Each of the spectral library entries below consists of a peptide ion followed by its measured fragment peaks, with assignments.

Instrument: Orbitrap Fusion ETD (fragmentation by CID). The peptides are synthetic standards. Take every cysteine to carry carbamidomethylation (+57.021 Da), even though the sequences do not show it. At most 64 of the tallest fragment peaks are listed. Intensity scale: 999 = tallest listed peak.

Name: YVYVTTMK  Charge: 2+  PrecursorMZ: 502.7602
190.1804 25
235.1519 363
236.1427 42
263.1360 282 b2
264.1345 32
371.8921 14
379.2162 14
381.2147 13
426.2141 45
427.1565 12
480.2500 49
493.6370 21
494.4097 23
525.3077 16
579.3111 77 y5
580.3576 16
742.3913 999
743.3328 362
744.5494 12
841.4388 18 y7
Probability correct: 0.98